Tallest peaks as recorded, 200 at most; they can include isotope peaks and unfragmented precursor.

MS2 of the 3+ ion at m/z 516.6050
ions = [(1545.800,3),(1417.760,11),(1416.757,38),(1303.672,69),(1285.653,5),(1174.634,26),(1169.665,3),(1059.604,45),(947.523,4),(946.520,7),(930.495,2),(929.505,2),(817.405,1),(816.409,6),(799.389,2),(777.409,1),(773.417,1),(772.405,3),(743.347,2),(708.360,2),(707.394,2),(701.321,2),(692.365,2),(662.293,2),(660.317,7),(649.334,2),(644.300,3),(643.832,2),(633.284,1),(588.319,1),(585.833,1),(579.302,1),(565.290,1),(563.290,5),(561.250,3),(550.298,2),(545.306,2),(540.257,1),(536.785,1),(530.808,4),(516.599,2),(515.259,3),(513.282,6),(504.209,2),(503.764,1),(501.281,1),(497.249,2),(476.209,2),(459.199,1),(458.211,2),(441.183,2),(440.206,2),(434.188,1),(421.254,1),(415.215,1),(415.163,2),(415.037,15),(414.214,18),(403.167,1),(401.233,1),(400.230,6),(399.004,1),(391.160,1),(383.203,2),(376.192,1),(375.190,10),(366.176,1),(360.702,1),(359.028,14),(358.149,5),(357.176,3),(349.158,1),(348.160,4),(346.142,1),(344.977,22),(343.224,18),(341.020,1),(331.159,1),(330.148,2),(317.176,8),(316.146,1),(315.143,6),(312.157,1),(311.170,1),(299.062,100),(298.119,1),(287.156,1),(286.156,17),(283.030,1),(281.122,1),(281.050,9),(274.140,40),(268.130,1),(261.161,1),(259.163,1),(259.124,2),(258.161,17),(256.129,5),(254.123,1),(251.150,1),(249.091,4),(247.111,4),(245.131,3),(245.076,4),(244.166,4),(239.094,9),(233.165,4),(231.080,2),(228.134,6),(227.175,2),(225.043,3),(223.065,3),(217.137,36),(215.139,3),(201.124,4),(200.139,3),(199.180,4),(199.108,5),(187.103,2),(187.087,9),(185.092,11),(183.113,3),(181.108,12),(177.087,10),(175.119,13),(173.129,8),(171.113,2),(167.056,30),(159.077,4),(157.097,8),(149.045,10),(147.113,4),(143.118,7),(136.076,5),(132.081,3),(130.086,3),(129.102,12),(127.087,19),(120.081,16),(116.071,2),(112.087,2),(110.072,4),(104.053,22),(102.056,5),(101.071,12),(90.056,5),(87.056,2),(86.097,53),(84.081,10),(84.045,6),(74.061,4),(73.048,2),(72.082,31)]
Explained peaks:
mz,ion
84.045,imm E-H2O
86.097,imm L/I
87.056,imm N
101.071,imm Q
102.056,imm E
104.053,imm M
112.087,imm R-NH3
136.076,imm Y
175.119,y1
217.137,a2
245.131,b2
383.203,y3-NH3
400.230,y3
401.233,y3 M+1
563.290,y4
579.302,y9-NH3^2
643.832,y10-NH3^2
816.409,y6-NH3
817.405,y6-NH3 M+1
946.520,y7
947.523,y7 M+1
1059.604,y8
1174.634,y9
1285.653,y10-H2O
1303.672,y10
1416.757,y11
1417.760,y11 M+1
Candidates: {"MLEDIINRYPQR": "confident"}
Monoisotopic mass: 1546.7926 Da
Precursor error: +0.4 ppm
Matched intensity: 35%
Backbone bonds with an ion: 8 of 11
Source protein: Mitochondrial 54S ribosomal protein YmL8 (MRPL8, Q59RQ4)
Position in protein: 92-103
Protein's organism: Candida albicans
Observed mass: 1546.793 Da
Order not shown by the fragments: I6-R8, P10-Q11

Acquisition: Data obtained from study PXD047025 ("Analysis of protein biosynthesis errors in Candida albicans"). Sampled organism(s): Candida albicans. Experimental condition: strain: T0; genotype: wild type; material: cells; medium: YPD; time: exponential phase (OD 1.0-1.5). Digested with trypsin. Data acquired on Q Exactive.